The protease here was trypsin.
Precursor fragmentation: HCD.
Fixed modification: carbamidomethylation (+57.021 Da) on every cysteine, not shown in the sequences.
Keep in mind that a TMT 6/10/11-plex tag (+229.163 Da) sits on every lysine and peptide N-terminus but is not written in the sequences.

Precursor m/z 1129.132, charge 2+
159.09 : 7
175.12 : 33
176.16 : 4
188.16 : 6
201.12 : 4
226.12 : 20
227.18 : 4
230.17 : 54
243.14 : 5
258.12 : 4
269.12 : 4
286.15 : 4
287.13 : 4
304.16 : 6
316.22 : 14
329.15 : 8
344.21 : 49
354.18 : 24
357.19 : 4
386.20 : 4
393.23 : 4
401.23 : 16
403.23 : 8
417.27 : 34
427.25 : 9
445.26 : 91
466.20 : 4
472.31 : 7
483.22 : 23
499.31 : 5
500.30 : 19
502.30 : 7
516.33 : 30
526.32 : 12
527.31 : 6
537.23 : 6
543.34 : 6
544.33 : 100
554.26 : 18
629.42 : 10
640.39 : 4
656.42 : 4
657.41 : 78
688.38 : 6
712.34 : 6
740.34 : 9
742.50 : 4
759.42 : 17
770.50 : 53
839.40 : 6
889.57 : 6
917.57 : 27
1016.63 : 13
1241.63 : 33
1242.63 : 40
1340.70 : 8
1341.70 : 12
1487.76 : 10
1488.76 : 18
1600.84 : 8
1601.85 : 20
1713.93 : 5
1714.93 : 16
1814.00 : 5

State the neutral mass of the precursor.
Multiplying (m/z − 1.00728) by 2 gives a neutral mass of 2256.249 Da.

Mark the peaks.
175.12 [y1+ +R]; 304.16 [y2+ +E]; 403.23 [y3+ +V]; 502.30 [y4+ +V]; 688.38 [y5+ +W]; 759.42 [y6+ +A]; 1241.63 [y10+]; 1340.70 [y11+ +V]; 1487.76 [y12+ +F]; 1600.84 [y13+ +L]; 1713.93 [y14+ +I]; 344.21 [b1+ +N]; 445.26 [b2+ +T]; 544.33 [b3+ +V]; 657.41 [b4+ +I]; 770.50 [b5+ +L]; 917.57 [b6+ +F]; 1016.63 [b7+ +V]; 286.15 [y2-H2O+]; 287.13 [y2-NH3+]; 386.20 [y3-NH3+]; 427.25 [b2-H2O+]; 526.32 [b3-H2O+]; 640.39 [b4-NH3+]; 316.22 [a1+]; 417.27 [a2+]; 516.33 [a3+]; 629.42 [a4+]; 742.50 [a5+]; 889.57 [a6+]; 201.12 [internal-TV]; 226.12 [internal-PQ]; 227.18 [internal-IL]; 258.12 [internal-AW]; 329.15 [internal-QEA]; 354.18 [internal-PQQ]; 357.19 [internal-AWV]; 483.22 [internal-PQQE]; 554.26 [internal-PQQEA]; 740.34 [internal-PQQEAW]; 159.09 [immonium W]; 230.17 [whole tag]; 1242.63 [y10+ 13C]; 1341.70 [y11+ 13C]

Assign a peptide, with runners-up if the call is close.
NTVILFVPQQEAWVVER
Confidence: firm
Not ruled out: nothing close

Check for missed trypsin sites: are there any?
Zero.